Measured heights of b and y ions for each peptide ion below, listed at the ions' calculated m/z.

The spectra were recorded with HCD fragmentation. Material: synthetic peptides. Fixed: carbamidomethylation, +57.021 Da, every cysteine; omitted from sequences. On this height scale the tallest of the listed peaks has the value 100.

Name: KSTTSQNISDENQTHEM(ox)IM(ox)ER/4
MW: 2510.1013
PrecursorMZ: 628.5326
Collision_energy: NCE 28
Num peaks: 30
175.119 2 y1
216.134 1 b2
304.162 1 y2
317.164 1 b6++
374.185 12 b7++
418.230 3 b4
430.727 6 b8++
451.197 2 y3
474.243 5 b9++
489.213 1 y7++
505.262 3 b5
522.217 1 y12+++
539.736 4 y8++
551.228 3 y13+++
564.281 2 y4
603.766 3 y9++
633.320 13 b6
653.299 1 b12++
660.787 11 y10++
711.316 2 y5
725.308 14 y11++
747.363 50 b7
782.822 31 y12++
826.338 100 y13++
840.359 3 y6
860.447 5 b8
882.880 7 y14++
939.901 3 y15++
947.479 1 b9
977.418 2 y7

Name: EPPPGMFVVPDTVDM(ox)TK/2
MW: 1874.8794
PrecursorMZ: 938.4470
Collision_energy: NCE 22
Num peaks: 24
147.113 1 y1
227.103 4 b2
248.160 2 y2
324.155 3 b3
395.196 2 y3
510.223 3 y4
609.270 3 b6
710.339 10 y6
756.339 1 b7
776.873 1 y14++
825.399 100 y15++
855.407 2 b8
873.926 7 y16++
922.419 73 y8
954.475 5 b9
1021.487 28 y9
1120.555 19 y10
1166.555 1 b11
1267.603 13 b12
1267.624 13 y11
1398.664 2 y12
1455.686 1 y13
1552.739 5 y14
1649.791 3 y15

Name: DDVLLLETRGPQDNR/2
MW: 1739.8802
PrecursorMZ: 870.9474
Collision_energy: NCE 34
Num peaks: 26
175.119 14 y1
231.061 7 b2
289.162 100 y2
330.130 39 b3
404.189 3 y3
421.715 1 y7++
443.214 20 b4
472.239 19 y8++
536.760 1 y9++
556.298 9 b5
593.302 2 y10++
629.300 5 y5
649.844 2 y11++
669.382 2 b6
686.322 17 y6
706.386 2 y12++
755.920 35 y13++
798.424 1 b7
813.434 19 y14++
943.470 1 y8
1072.513 1 y9
1112.595 1 b10
1185.597 1 y10
1337.706 6 b12
1452.733 30 b13
1566.776 2 b14

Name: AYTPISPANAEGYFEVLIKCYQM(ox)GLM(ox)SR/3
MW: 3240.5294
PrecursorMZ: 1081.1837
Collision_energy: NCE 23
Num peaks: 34
175.119 2 y1
235.108 60 b2
262.151 1 y2
290.150 6 y5++
336.155 68 b3
409.186 1 y3
433.208 4 b4
546.292 19 b5
579.292 2 y5
633.324 35 b6
653.291 4 y10++
709.833 2 y11++
726.327 1 y6
730.377 2 b7
766.375 3 y12++
801.414 2 b8
815.909 2 y13++
854.386 2 y7
880.431 1 y14++
915.457 2 b9
953.965 1 y15++
986.494 2 b10
1035.496 1 y16++
1064.007 7 y17++
1128.529 8 y18++
1164.047 8 y19++
1177.480 4 y9
1221.068 6 y20++
1256.587 4 y21++
1305.114 100 y22++
1348.630 57 y23++
1405.172 10 y24++
1453.698 51 y25++
1504.222 3 y26++